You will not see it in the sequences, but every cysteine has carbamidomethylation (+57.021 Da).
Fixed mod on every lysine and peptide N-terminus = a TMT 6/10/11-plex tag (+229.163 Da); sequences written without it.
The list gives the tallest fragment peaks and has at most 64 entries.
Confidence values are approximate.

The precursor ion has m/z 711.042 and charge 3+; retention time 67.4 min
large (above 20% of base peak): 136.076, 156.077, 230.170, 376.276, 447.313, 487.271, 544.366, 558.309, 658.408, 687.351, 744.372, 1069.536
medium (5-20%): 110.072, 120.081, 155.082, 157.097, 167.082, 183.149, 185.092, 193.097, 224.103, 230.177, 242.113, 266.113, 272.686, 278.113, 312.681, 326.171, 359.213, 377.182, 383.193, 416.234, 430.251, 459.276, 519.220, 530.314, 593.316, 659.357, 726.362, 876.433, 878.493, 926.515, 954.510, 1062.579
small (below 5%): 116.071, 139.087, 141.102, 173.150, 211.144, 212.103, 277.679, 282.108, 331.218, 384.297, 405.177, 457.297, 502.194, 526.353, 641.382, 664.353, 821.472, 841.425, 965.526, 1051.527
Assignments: 136.076 (Y immonium) | 155.082 (internal-GP) | 157.097 (internal-PS-CO) | 167.082 (internal-PS-H2O) | 183.149 (internal-PL-CO) | 185.092 (internal-PS) | 211.144 (internal-PL) | 212.103 (internal-NP) | 224.103 (internal-PSG-H2O) | 230.170 (intact tag) | 242.113 (internal-PSG) | 272.686 (y3++) | 278.113 (internal-YN) | 326.171 (internal-PLD) | 331.218 (a1) | 359.213 (b1) | 376.276 (y1) | 383.193 (internal-GPLD) | 405.177 (internal-PSGY) | 416.234 (b2) | 447.313 (y2) | 459.276 (a3) | 487.271 (b3) | 519.220 (internal-PSGYN) | 526.353 (y3-H2O) | 530.314 (a4) | 544.366 (y3) | 558.309 (b4) | 641.382 (y4-NH3) | 658.408 (y4) | 659.357 (a5) | 687.351 (b5) | 726.362 (b6-H2O) | 744.372 (b6) | 821.472 (y5) | 841.425 (b7) | 878.493 (y6) | 926.515 (a8) | 954.510 (b8) | 965.526 (y7) | 1051.527 (b9-H2O) | 1062.579 (y8) | 1069.536 (b9)
Proposed sequence: EGAAEGPLDPSGYNPAK (99%)
Mods: only the fixed ones; Chemical formula: C88[13C]8H149N21[15N]2O31; Explained intensity: 84%; Backbone bonds with an ion: 16 of 16; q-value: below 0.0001; Protein's organism: Homo sapiens; Observed mass: 2130.104 Da

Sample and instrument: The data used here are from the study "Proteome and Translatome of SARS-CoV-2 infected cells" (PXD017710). Species: Homo sapiens. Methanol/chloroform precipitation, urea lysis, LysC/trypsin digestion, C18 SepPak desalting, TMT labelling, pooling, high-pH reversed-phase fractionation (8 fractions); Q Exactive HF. Recorded for this sample: run type: fraction series; material: cells; fraction: 2. Digested with trypsin. Data were collected with HCD fragmentation on Q Exactive HF.